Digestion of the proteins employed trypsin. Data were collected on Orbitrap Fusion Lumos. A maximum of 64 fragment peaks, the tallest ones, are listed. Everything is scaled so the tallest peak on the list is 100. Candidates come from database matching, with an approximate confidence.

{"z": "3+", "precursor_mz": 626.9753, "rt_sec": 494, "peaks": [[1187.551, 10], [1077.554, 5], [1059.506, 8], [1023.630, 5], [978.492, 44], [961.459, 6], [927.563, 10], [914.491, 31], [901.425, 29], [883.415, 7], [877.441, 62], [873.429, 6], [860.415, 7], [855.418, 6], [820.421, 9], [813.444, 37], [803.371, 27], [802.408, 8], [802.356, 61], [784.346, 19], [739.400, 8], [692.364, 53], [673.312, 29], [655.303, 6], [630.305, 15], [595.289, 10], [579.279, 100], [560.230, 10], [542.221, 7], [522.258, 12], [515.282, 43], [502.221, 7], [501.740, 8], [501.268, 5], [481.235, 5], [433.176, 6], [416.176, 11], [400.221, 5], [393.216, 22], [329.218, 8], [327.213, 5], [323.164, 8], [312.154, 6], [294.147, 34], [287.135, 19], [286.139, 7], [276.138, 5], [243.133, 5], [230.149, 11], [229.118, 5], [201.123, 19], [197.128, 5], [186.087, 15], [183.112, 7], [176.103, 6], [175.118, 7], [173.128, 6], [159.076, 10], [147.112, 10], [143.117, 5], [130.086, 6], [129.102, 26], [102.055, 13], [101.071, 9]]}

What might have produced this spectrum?
- GDKDGSLEVTGQLGEVM[+15.9949]K [0.99]

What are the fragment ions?
imm Q 101.071, imm E 102.055, y1-H2O 129.102, y1-NH3 130.086, y1 147.112, int TG 159.076, int SL-CO 173.128, int SL-H2O 183.112, int GQ 186.087, int SL 201.123, int EV 229.118, y2-CH4SO 230.149, int LE 243.133, y2-H2O 276.138, int GEV 286.139, int TGQ 287.135, y2 294.147, y3-CH4SO 329.218, y3 393.216, int TGQL 400.221, b4 416.176, int GEVM[+15.9949] 433.176, y9-NH3++ 481.235, b10++ 501.740, y5-CH4SO 515.282, y4 522.258, b6-H2O 542.221, b6 560.230, y5 579.279, y11-NH3++ 595.289, b7-H2O 655.303, b7 673.312, y6 692.364, b8-H2O 784.346, b8 802.356, y7-H2O 802.408, y8-CH4SO 813.444, y7 820.421, y8-NH3 860.415, a9 873.429, y8 877.441, b9-H2O 883.415, b9 901.425, y9-CH4SO 914.491, y9-NH3 961.459, y9 978.492, y10 1077.554, b12 1187.551

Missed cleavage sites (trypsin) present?
Yes, 1; the enzyme did not cut after K3.

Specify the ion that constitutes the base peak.
The peak at m/z 579.279 is y5: the last 5 residues (GEVMK), charge 1+.